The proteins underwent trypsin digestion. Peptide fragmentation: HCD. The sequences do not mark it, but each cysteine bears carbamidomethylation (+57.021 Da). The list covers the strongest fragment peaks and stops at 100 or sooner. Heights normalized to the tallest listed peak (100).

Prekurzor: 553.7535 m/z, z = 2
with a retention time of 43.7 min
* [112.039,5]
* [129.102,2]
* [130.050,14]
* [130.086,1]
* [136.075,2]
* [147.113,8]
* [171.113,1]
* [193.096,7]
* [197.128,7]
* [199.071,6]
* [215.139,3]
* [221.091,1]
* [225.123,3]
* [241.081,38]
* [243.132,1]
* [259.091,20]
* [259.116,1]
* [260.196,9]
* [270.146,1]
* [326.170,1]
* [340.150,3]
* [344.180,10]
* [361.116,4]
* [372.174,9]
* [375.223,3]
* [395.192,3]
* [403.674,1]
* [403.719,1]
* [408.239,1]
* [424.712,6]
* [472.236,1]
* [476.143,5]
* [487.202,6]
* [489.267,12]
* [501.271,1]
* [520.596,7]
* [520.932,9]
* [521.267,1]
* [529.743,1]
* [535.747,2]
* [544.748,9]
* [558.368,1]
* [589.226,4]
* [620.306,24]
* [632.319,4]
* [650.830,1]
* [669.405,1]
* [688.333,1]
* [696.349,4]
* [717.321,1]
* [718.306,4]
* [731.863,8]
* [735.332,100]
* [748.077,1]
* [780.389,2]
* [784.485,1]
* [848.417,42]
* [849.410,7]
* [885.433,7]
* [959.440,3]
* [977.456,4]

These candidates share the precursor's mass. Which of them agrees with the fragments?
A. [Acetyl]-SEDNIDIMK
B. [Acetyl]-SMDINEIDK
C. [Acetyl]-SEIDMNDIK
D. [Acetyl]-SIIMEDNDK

C, peptide [Acetyl]-SEIDMNDIK. Matches (b and y ions) = 6 for A, 4 for B, 13 for C and 4 for D.

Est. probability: 0.99
Annotation: y1-H2O 129.102; b1 130.050; y1-NH3 130.086; y1 147.113; internal EI-CO 215.139; internal EI-H2O 225.123; b2-H2O 241.081; internal EI 243.132; b2 259.091; y2 260.196; a3 344.180; internal DMN 361.116; b3 372.174; y3 375.223; y7(2+) 424.712; y4-NH3 472.236; internal DMND 476.143; b4 487.202; y4 489.267; prec-H2O(2+) 544.748; y5 620.306; y6-H2O 717.321; y6-NH3 718.306; y6 735.332; y7 848.417; y8-H2O 959.440; y8 977.456